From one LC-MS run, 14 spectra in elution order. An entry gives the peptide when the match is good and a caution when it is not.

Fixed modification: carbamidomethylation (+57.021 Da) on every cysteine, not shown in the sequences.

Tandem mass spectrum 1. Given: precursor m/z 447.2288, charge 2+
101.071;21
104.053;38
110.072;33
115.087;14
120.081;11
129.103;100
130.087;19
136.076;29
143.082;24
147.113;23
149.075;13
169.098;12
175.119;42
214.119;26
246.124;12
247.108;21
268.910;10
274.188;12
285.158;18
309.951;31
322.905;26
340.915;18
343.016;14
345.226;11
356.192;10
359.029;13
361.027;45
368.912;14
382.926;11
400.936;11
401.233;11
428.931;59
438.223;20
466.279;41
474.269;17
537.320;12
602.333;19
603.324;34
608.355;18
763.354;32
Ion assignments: 175.119: y1; 274.188: y2; 345.226: y3; 474.269: y4; 602.333: y5; 101.071: a1; 438.223: p-H2O²⁺; 136.076: imm. Y
Matches:
  QYQEAVR: 90%
Error: +3.1 ppm | Bonds covered: 5 of 6 | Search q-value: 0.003 | Residues whose order the peaks leave open: Q1-Y2

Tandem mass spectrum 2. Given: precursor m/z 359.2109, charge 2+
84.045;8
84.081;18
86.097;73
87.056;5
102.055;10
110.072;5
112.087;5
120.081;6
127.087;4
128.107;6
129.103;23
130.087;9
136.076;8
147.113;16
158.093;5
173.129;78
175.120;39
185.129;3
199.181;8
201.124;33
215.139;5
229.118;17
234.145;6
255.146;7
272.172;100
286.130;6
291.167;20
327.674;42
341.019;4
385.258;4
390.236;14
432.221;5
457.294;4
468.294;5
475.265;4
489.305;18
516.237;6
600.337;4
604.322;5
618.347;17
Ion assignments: 147.113: y1; 234.145: y2; 291.167: y3; 390.236: y4; 489.305: y5; 618.347: y6; 229.118: b2; 129.103: y1-H2O; 130.087: y1-NH3; 600.337: y6-H2O; 201.124: a2; 84.045: imm. E-H2O; 84.081: imm. K-NH3; 102.055: imm. E
Matches:
  VEVVGSK: 98%
Error: +0.5 ppm | Bonds covered: 6 of 6 | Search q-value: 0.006 | Residues whose order the peaks leave open: none

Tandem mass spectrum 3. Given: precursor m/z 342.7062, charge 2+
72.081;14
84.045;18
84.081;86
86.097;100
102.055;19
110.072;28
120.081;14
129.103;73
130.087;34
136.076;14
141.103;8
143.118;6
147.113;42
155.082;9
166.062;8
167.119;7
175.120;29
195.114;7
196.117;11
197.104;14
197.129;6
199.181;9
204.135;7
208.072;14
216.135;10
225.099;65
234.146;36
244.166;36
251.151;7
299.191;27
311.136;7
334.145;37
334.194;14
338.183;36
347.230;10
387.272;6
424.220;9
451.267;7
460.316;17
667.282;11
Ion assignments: no assignments
Matches: not identified

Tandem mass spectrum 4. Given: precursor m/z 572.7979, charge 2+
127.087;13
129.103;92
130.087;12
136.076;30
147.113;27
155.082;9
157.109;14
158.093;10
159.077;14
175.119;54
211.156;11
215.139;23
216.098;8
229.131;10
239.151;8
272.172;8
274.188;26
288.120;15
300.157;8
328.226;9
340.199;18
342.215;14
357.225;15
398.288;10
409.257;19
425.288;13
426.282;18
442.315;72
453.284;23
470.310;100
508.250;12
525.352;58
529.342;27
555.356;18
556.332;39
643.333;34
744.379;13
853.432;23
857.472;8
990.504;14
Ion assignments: 147.113: y1; 853.432: y7; 129.103: y1-H2O; 130.087: y1-NH3; 136.076: imm. Y
Matches:
  YKEAETLYK: 55%

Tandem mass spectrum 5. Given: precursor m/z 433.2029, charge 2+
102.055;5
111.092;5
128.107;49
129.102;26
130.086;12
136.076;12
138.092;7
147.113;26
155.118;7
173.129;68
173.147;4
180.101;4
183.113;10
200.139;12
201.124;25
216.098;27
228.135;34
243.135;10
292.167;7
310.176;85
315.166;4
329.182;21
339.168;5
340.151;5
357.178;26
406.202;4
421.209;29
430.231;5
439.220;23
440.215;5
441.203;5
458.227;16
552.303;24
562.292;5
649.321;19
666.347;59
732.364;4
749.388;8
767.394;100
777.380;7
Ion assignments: no assignments
Matches: no peptide assigned

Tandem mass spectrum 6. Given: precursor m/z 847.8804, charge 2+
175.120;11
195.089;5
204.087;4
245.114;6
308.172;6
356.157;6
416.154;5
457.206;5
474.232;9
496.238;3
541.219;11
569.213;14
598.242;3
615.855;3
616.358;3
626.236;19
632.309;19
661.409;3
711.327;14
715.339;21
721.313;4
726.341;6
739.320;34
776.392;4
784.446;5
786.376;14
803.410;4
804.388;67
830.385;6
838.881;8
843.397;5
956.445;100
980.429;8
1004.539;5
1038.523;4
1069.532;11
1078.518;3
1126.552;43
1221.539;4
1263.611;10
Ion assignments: no assignments
Matches: not identified

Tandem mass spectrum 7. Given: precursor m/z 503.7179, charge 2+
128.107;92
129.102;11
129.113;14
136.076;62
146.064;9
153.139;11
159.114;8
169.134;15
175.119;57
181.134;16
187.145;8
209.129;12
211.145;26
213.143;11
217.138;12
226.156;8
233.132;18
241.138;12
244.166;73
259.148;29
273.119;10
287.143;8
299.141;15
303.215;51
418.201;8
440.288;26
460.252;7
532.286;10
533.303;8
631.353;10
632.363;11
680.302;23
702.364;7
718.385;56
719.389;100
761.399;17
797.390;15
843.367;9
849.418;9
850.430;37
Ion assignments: 175.119: y1; 418.201: y3; 680.302: y5; 843.367: y6; 299.141: a2; 129.113: imm. R; 136.076: imm. Y
Matches:
  YYFDNER: 65%

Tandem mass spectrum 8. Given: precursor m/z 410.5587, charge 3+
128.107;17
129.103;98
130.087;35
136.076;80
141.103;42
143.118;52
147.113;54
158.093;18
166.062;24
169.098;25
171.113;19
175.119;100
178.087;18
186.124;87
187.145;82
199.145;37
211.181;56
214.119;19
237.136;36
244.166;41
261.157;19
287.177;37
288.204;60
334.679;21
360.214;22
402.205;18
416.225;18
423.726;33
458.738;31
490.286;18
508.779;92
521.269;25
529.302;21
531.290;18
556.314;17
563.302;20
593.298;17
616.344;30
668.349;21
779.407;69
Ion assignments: 175.119: y1; 287.177: y4²⁺; 423.726: y7²⁺; 508.779: y9²⁺; 214.119: b2; 158.093: y1-NH3; 186.124: a2
Matches:
  NVGLSADELRR: 70%

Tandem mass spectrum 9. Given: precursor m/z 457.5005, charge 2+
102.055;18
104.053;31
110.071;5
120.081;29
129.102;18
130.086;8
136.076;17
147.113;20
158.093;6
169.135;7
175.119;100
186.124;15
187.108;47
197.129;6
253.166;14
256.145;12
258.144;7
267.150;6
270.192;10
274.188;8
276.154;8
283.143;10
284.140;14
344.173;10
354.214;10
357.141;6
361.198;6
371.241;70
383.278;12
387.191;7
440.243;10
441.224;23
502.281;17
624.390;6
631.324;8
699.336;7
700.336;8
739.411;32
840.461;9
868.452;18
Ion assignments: no assignments
Matches: no peptide assigned
Some peaks fit a peptide that may have been co-isolated: IRLPSGDEMPVR (3+, m/z 457.25): 175.119: y1; 270.192: b2; 274.188: y2; 371.241: y3; 383.278: b3; 502.281: y4; 631.324: y5; 739.411: b7; 868.452: b8

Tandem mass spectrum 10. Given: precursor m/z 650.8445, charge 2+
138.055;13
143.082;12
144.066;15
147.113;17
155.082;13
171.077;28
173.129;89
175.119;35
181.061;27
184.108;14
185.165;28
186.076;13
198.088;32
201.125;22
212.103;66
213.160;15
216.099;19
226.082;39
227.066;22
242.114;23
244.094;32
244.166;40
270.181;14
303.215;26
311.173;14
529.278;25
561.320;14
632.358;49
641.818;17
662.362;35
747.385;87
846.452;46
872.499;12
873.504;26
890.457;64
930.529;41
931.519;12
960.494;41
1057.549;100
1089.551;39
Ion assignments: no assignments
Matches: no peptide assigned
Some peaks fit a peptide that may have been co-isolated: QDPNVDACLLR (2+, m/z 650.82): 175.119: y1; 244.094: b2; 561.320: y4; 632.358: y5; 747.385: y6; 846.452: y7; 960.494: y8; 1057.549: y9

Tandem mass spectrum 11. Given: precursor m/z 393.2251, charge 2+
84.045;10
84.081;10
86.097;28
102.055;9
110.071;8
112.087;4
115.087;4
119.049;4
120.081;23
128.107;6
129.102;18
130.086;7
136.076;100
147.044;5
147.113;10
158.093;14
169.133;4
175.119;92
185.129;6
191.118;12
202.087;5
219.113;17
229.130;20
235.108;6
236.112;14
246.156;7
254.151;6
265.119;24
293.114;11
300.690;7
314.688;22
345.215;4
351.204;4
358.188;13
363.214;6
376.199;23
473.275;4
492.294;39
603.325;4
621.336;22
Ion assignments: no assignments
Matches: not identified

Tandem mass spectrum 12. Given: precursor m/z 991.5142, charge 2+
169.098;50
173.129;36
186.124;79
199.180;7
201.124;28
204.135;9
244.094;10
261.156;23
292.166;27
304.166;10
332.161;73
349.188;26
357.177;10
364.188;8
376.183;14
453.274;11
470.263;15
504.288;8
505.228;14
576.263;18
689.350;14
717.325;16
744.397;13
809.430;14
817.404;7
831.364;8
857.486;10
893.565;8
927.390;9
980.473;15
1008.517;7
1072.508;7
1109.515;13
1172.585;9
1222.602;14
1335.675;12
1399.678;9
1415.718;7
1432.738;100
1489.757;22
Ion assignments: no assignments
Matches: unidentified

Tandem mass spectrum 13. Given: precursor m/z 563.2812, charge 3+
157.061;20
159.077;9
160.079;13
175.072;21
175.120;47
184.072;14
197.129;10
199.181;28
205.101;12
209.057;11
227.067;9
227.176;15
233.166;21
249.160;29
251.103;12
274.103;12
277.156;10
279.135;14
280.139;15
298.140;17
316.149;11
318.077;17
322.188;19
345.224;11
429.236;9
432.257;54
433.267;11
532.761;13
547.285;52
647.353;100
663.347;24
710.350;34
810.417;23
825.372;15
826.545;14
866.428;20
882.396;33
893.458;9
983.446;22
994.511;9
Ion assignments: 175.120: y1; 345.224: y3; 432.257: y4; 547.285: y5; 710.350: y6; 825.372: y7; 882.396: y8; 983.446: y9; 277.156: b2; 249.160: a2; 274.103: TGD internal
Matches:
  LYNSILTGDYDSAVR isolated at M+1: 90%
Bonds covered: 9 of 14 | Residues whose order the peaks leave open: L1-Y2, N3-L6, A13-V14

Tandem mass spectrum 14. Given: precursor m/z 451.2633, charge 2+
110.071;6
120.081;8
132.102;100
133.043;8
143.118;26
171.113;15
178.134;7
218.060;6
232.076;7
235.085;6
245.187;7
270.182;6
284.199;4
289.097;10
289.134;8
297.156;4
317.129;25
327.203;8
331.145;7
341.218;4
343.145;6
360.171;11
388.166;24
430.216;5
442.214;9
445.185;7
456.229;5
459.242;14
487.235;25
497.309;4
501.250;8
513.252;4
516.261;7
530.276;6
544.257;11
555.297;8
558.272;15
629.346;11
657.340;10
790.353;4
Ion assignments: 132.102: y1; 245.187: y2; 171.113: b2; 331.145: b3; 388.166: b4; 487.235: b5; 657.340: b7; 284.199: y3-H2O; 143.118: a2; 360.171: a4; 459.242: a5; 629.346: a7; 218.060: CG internal; 232.076: AC internal; 270.182: GVI internal; 289.097: ACG internal; 317.129: CGV internal; 327.203: GVIG internal; 430.216: CGVI internal; 133.043: imm. C(cam)
Matches:
  VACGVIGIL: 90%
Error: +2.0 ppm | Bonds covered: 6 of 8 | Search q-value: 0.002 | Residues whose order the peaks leave open: V1-A2, I6-G7

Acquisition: organism=Bombyx mori. Experimental condition: material: whole animal; time: pupa, day 3 post-pupation; stage: pupa. Peptides were produced with trypsin as the protease. Mass spectrometer Orbitrap Exploris 480, fragmentation HCD.